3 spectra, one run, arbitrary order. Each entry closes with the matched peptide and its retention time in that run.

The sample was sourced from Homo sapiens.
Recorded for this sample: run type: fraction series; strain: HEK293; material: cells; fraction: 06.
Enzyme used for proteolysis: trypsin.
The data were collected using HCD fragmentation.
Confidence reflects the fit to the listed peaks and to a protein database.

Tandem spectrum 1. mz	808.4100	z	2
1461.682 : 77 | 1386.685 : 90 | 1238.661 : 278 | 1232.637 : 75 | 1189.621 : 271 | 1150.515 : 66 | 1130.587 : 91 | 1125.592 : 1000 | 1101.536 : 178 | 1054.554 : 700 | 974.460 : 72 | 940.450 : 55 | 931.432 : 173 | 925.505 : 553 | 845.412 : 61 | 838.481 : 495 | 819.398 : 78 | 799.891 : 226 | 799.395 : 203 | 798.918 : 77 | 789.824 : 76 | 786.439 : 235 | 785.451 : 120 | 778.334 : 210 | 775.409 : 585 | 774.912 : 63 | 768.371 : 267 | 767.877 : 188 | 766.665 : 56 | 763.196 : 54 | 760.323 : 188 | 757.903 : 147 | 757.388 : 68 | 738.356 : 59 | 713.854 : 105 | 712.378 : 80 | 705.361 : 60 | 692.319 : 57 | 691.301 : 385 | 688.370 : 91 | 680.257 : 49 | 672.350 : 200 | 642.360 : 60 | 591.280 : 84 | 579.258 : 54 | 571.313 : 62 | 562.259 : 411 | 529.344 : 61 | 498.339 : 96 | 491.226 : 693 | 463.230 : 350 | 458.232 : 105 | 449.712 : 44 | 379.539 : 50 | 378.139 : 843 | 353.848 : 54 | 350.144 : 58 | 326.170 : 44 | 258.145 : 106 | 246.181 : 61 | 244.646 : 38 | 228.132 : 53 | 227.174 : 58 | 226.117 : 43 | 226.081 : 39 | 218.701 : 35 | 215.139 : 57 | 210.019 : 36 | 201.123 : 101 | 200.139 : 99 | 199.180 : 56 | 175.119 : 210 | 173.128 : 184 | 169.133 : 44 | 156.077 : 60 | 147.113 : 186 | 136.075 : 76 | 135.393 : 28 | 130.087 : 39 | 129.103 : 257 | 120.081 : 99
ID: (-17.03)-QEHLAESPVALGPER
Confidence: 99%
Peak identities: y1 (175.119); a3 (350.144); b3 (378.139); y4 (458.232); a4 (463.230); b4 (491.226); b5 (562.259); y5 (571.313); y6 (642.360); y13^2 (688.370); b6 (691.301); b7-H2O (760.323); b7 (778.334); precursor-H2O^2 (799.395); precursor-NH3^2 (799.891); y8 (838.481); y9 (925.505); b9 (974.460); y10 (1054.554); y11 (1125.592); y12 (1238.661)
Retention time: 20.3 min

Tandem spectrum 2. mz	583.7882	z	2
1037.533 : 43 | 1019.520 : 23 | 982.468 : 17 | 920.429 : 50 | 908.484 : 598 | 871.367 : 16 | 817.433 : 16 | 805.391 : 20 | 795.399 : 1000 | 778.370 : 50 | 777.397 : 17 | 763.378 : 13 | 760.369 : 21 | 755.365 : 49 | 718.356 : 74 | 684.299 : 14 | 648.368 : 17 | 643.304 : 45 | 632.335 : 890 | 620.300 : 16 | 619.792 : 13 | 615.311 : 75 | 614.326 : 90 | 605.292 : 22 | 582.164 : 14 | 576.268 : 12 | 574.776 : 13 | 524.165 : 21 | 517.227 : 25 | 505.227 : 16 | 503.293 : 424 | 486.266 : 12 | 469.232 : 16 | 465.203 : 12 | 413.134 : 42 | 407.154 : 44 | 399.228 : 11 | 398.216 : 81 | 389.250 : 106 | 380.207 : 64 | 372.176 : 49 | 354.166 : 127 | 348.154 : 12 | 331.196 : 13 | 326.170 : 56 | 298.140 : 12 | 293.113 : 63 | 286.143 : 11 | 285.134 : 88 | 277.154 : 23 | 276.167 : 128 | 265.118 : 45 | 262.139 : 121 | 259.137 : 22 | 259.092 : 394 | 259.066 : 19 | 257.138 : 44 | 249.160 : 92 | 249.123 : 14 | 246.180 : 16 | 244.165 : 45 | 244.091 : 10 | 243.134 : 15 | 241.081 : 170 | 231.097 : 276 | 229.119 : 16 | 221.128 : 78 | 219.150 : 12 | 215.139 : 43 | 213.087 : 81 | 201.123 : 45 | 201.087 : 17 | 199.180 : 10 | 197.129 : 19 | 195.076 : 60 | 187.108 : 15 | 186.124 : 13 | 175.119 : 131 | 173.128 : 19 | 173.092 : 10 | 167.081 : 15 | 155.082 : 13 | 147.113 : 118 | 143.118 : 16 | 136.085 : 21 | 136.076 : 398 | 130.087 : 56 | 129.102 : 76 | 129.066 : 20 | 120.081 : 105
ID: EELYQ(+0.98)NLTR
Confidence: 99%
Peak identities: immonium Y (136.076); y1 (175.119); internal LT-H2O (197.129); internal LT (215.139); a2 (231.097); b2-H2O (241.081); internal EL (243.134); internal Q(+0.98)N (244.091); internal LY-CO (249.160); b2 (259.092); y2-NH3 (259.137); internal YQ(+0.98)-CO (265.118); y2 (276.167); internal LY (277.154); internal YQ(+0.98) (293.113); b3-H2O (354.166); b3 (372.176); y3 (389.250); internal YQ(+0.98)N (407.154); y4-NH3 (486.266); y4 (503.293); b4-H2O (517.227); y5-H2O (614.326); y5-NH3 (615.311); y5 (632.335); y6-NH3 (778.370); y6 (795.399); y7 (908.484); y8-H2O (1019.520); y8 (1037.533)
Retention time: 18.4 min

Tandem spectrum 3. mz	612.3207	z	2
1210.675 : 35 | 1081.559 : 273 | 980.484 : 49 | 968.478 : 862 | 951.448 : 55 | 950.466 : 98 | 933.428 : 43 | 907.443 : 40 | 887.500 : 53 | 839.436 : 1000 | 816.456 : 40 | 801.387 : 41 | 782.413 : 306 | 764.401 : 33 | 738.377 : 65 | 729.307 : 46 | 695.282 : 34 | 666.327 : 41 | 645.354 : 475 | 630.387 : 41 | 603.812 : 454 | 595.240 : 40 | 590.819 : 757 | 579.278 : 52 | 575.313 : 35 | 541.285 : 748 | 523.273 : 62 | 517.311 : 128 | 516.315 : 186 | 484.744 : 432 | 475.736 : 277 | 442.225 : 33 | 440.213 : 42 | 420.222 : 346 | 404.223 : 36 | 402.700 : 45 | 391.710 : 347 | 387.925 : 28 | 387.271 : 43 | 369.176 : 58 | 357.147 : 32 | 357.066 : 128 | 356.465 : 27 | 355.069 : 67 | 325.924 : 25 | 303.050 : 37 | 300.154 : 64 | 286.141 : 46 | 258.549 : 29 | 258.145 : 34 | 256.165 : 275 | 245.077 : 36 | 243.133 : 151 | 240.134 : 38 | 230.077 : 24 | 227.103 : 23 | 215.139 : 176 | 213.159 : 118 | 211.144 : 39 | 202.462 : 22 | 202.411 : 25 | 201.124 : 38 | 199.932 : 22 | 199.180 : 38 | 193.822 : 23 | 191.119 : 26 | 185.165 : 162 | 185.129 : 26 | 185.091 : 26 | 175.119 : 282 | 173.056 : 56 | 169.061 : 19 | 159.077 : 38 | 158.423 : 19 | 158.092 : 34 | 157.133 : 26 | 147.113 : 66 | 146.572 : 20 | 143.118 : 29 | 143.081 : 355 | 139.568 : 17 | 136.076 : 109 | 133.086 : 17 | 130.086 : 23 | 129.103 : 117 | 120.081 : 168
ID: (+43.01)-VLEGHEELVR
Confidence: 99%
Peak identities: b1 (143.081); y1-NH3 (158.092); y1 (175.119); internal LV-CO (185.165); internal LV (213.159); internal LE-CO (215.139); internal LE (243.133); b2 (256.165); internal LEG (300.154); y3 (387.271); y6^2 (391.710); y7^2 (420.222); b4 (442.225); b8^2 (475.736); y8^2 (484.744); y4 (516.315); y9^2 (541.285); precursor-NH3^2 (603.812); y5 (645.354); y6-H2O (764.401); y6 (782.413); y7 (839.436); b8 (950.466); y8-NH3 (951.448); y8 (968.478); y9 (1081.559)
Retention time: 22.0 min